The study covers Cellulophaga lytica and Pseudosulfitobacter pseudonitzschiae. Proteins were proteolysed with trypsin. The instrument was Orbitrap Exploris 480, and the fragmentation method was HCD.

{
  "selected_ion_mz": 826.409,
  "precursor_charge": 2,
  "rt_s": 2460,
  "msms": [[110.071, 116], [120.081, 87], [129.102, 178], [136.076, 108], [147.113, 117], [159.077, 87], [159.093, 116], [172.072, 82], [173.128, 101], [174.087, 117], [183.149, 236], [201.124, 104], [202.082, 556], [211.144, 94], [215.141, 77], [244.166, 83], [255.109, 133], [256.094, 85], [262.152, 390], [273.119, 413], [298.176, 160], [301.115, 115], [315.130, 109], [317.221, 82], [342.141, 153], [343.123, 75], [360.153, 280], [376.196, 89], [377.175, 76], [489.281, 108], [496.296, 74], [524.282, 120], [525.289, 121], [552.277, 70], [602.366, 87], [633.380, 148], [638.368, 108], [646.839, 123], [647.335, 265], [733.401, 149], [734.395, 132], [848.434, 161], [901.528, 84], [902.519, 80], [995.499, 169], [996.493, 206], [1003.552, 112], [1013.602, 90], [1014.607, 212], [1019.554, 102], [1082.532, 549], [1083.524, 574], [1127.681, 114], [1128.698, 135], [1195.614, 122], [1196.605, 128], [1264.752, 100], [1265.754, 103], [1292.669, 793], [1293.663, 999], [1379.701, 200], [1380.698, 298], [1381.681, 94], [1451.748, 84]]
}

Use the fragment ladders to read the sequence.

For precursor m/z 826.409 and charge 2+: neutral mass 1650.803 Da.

y ladder, starting at 19.018 for water plus a proton, read from the C-terminus:
y2 262.152: +243.134 = a gap, perhaps D + K, or R + S
y3 376.196: +114.044 = N
y4 489.281: +113.085 = L/I
y5 602.366: +113.085 = L/I
y6 733.401: +131.035 = M
y7 848.434: +115.033 = D
y8 995.499: +147.065 = F
y9 1082.532: +87.033 = S
y10 1195.614: +113.082 = L/I
y11 1292.669: +97.055 = P
y12 1379.701: +87.032 = S
Gap from the last y ion to MH+: 272.11 = unidentified residues

b series, read from the N-terminus, beginning at a proton (1.007):
b2 202.082: +201.075 = a gap, perhaps N + S
b3 273.119: +71.037 = A
b4 360.153: +87.034 = S

What the steps support is <201.075>ASPLSFDMLLN<243.134>; they leave the rest open. Mass does not tell L from I, so L stands for either.

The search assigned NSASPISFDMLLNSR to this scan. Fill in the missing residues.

201.075 Da is NS, whose residues add up to 201.075.
243.134 Da is SR, whose residues add up to 243.133.
Peptide mass: 1650.804 Da (calculated).

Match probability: 99%
Annotation: 1293.663: y11 isotope, 1292.669: y11, 202.082: b2, 1082.532: y9, 273.119: b3, 262.152: y2, 1380.698: y12 isotope, 360.153: b4, 183.149: PI-28 internal, 1379.701: y12, 995.499: y8, 848.434: y7, 298.176: SPI internal, 342.141: b4-18, 733.401: y6, 255.109: b3-18, 646.839: y11(2+), 1195.614: y10, 174.087: a2, 489.281: y4, 201.124: IS internal, 173.128: IS-28 internal, 211.144: PI internal, 376.196: y3, 602.366: y5, 159.077: SA internal, 120.081: immonium F, 256.094: b3-17, 343.123: b4-17, 552.277: b6-18